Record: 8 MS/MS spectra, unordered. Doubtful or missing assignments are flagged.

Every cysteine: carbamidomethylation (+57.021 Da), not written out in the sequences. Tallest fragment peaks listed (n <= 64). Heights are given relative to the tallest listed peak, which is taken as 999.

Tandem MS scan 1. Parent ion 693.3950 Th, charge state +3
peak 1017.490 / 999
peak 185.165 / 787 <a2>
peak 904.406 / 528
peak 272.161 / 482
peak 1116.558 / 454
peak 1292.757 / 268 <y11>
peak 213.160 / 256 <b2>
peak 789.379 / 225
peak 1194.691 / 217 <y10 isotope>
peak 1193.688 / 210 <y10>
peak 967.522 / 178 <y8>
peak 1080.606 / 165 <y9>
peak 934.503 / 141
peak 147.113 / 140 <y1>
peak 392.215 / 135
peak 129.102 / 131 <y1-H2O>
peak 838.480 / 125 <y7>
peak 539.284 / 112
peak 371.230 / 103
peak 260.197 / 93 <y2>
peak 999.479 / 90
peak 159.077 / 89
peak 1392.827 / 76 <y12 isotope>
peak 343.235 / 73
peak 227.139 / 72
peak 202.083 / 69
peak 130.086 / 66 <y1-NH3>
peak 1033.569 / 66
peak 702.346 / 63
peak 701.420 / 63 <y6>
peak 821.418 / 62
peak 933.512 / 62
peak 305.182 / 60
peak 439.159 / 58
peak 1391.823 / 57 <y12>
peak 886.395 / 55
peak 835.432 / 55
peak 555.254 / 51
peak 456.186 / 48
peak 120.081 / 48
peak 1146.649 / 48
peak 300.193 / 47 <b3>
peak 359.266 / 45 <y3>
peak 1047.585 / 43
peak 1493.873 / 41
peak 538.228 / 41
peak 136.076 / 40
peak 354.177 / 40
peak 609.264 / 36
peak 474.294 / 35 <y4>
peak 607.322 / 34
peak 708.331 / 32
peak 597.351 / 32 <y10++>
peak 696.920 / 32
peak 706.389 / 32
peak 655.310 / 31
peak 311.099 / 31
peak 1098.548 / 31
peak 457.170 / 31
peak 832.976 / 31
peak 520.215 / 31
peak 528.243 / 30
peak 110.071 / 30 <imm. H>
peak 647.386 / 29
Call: LVSNGNTVVLIEHNLDVIK via the M+1 peak, 0.50; LVSN(+0.98)GNTVVLIEHNLDVIK, 0.20; LVSNGN(+0.98)TVVLIEHNLDVIK, 0.15

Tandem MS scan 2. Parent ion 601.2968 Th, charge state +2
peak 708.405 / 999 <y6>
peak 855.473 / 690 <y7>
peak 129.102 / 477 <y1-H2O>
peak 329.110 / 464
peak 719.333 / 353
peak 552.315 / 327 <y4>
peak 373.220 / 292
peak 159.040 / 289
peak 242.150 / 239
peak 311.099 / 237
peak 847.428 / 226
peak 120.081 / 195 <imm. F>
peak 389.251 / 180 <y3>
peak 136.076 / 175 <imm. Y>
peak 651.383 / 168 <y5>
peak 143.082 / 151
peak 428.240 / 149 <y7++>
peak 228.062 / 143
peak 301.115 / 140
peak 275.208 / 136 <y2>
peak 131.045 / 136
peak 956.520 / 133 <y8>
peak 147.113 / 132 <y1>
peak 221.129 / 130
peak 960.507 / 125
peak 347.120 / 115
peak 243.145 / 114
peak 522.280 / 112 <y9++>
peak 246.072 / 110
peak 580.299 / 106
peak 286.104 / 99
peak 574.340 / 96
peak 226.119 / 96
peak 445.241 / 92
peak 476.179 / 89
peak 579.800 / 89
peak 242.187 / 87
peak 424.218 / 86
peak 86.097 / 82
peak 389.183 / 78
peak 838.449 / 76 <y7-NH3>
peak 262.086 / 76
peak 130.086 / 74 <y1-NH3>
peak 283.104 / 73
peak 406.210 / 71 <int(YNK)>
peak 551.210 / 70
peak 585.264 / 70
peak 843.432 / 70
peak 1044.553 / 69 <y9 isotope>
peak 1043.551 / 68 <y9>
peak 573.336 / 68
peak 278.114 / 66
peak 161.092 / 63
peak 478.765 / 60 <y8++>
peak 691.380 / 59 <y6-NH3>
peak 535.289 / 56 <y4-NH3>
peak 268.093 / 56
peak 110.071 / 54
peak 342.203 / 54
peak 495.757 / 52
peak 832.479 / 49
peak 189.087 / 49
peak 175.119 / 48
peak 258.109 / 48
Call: (+42.01)-DSTFGVYNKK via the M+1 peak, 0.90

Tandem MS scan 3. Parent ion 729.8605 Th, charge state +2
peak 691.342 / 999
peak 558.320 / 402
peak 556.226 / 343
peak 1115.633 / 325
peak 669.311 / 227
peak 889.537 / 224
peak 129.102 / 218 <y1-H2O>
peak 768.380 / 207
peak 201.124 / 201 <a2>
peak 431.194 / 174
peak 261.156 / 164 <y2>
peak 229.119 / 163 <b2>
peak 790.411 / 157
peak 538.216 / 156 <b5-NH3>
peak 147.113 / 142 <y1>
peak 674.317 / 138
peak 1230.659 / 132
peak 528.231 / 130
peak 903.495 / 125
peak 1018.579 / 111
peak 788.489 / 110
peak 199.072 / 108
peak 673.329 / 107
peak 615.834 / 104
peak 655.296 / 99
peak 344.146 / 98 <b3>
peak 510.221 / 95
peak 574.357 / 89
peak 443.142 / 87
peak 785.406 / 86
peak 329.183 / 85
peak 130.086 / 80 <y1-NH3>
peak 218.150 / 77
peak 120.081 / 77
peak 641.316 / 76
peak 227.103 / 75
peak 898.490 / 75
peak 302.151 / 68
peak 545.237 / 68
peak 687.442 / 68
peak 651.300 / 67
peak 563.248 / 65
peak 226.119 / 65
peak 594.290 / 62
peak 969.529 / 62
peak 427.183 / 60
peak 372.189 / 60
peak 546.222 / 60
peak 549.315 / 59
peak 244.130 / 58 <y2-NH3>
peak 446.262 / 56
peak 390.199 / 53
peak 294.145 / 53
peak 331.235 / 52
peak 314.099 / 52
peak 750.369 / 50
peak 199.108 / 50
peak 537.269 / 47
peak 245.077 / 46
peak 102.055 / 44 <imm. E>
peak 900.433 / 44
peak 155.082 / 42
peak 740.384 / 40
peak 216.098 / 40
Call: IDN(+0.98)PNSN(+0.98)VLEVNK via the M+1 peak, 0.80; IDN(+0.98)PN(+0.98)SNVLEVNK via the M+1 peak, 0.10

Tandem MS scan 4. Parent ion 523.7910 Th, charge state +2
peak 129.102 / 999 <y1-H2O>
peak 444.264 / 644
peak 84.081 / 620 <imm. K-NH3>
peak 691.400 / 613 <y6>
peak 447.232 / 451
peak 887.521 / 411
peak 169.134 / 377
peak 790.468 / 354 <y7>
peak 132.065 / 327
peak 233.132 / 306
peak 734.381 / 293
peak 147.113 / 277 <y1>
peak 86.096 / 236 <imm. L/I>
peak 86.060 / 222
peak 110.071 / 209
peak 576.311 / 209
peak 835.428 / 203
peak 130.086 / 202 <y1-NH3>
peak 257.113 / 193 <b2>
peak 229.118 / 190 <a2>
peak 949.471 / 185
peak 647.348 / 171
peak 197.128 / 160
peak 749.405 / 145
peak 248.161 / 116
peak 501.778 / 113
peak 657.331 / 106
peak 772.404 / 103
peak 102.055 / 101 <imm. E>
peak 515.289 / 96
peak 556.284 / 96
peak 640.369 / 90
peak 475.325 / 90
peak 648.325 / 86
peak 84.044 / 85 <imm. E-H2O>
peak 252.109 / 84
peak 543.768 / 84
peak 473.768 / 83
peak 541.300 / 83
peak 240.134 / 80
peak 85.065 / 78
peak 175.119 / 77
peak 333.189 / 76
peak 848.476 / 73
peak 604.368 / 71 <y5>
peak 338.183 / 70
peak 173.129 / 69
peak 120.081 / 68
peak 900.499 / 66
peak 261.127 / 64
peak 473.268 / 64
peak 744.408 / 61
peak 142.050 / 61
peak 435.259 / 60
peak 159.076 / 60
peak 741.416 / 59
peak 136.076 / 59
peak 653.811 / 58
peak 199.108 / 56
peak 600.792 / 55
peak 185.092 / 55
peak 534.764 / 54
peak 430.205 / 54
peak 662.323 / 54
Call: (+42.01)-VN(+0.98)VSKLESK, 0.99

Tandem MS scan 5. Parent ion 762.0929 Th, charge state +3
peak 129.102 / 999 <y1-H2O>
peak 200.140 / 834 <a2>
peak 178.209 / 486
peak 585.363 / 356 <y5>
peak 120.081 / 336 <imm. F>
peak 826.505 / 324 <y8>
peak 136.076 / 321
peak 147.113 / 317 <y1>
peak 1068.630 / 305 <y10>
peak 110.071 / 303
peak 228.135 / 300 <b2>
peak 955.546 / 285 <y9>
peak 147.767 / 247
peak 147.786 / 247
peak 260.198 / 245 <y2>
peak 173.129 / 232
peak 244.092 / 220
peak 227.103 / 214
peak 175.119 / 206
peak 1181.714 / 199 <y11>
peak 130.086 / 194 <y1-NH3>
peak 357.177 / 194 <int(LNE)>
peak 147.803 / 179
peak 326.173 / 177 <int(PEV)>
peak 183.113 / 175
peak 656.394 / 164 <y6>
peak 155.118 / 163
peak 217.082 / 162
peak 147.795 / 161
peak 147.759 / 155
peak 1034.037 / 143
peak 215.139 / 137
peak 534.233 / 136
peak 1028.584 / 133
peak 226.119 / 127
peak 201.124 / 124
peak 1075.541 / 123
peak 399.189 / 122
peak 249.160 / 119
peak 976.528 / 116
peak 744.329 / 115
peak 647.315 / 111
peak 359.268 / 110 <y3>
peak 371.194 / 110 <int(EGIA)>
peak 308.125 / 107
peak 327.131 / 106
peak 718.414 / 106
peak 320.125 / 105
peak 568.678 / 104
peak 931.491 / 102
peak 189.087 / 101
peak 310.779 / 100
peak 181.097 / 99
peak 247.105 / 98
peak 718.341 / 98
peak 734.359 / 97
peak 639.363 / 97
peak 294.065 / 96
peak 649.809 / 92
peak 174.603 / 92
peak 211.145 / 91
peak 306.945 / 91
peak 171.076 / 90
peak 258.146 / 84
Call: NLNELENFKILEGIAPEVLK via the M+1 peak, 0.90

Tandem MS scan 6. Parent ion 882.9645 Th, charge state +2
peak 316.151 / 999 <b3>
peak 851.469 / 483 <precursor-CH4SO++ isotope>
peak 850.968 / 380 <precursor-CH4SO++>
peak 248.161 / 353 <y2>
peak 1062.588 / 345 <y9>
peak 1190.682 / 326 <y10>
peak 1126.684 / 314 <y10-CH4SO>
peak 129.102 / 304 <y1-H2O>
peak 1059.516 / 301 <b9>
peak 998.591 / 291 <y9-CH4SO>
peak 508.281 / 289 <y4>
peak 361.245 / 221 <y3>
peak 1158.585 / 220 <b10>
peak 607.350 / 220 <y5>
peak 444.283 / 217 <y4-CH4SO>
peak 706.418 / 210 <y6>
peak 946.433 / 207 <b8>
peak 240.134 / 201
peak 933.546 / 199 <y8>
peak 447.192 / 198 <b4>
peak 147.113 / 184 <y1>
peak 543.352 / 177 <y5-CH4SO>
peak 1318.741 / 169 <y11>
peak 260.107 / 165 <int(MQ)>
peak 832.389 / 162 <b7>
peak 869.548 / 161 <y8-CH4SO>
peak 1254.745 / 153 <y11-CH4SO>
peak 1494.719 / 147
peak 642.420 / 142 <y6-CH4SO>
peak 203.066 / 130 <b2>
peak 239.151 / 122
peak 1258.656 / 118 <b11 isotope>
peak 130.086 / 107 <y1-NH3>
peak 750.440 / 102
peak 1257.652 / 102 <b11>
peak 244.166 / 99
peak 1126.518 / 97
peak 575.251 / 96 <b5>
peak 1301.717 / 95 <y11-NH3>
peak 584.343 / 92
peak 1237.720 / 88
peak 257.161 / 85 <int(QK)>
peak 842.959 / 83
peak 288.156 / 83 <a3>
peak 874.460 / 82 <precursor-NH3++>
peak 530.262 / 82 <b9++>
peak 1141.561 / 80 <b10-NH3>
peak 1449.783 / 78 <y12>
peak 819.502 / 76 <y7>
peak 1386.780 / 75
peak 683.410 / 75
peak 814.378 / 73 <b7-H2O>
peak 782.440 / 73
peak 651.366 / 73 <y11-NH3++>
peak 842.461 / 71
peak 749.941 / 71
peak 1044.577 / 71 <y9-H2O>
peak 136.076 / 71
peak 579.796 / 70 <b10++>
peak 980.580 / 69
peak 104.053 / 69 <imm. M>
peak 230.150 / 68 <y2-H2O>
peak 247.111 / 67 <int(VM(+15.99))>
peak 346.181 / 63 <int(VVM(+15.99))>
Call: SDLMQKENIVVM(+15.99)LTK, 0.99

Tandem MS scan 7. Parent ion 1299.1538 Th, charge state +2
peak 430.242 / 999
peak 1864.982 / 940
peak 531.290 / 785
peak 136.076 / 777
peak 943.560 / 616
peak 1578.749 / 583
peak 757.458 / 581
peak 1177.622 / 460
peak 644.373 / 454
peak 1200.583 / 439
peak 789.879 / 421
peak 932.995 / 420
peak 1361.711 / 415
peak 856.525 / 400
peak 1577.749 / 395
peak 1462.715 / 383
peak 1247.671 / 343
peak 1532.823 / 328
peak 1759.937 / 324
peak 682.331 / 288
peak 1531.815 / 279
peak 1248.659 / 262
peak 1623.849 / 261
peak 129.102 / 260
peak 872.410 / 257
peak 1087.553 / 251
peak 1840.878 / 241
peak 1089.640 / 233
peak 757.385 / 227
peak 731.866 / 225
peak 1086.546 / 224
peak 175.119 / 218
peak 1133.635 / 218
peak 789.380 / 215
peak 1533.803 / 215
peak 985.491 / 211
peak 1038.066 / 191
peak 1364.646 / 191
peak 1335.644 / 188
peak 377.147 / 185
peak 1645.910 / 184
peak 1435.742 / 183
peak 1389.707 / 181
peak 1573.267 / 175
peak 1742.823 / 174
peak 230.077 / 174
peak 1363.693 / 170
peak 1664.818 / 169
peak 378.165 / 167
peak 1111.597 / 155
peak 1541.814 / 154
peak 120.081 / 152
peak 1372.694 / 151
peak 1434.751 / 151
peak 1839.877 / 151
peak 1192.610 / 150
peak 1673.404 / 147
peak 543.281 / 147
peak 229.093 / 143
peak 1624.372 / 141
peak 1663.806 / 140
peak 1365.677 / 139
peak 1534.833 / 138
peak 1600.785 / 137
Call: unassigned

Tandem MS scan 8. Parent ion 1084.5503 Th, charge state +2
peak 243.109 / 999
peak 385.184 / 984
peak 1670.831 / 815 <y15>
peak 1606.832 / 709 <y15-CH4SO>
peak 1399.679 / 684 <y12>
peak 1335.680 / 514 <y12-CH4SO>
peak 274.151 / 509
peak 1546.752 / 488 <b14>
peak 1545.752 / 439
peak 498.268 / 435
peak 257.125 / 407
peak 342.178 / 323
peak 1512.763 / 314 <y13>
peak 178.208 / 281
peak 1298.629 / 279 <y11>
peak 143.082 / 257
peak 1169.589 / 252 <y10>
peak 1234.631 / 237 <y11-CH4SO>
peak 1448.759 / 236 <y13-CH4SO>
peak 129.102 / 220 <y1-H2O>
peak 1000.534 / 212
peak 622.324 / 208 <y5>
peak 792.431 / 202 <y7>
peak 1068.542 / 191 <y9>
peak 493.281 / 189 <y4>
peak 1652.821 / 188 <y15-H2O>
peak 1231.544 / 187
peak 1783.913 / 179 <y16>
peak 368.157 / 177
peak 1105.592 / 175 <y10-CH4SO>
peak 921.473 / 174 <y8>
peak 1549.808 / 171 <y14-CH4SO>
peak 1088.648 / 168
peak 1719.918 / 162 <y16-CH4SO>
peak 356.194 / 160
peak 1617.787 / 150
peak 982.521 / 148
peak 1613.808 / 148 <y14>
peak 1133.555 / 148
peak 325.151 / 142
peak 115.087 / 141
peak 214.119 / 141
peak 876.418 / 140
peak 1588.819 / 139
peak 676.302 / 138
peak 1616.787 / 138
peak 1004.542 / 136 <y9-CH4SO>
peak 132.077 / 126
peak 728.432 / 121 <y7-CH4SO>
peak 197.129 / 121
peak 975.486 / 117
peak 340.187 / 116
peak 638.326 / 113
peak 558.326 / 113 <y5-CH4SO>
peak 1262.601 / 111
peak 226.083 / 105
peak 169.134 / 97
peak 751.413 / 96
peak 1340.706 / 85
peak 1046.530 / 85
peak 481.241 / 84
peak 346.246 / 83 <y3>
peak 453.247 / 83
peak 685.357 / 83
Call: (+42.01)-VN(+0.98)QIGTLTETFEAVEM(+15.99)AKK, 0.90

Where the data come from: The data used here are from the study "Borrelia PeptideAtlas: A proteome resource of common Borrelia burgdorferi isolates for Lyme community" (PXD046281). The sample material stems from Borreliella burgdorferi. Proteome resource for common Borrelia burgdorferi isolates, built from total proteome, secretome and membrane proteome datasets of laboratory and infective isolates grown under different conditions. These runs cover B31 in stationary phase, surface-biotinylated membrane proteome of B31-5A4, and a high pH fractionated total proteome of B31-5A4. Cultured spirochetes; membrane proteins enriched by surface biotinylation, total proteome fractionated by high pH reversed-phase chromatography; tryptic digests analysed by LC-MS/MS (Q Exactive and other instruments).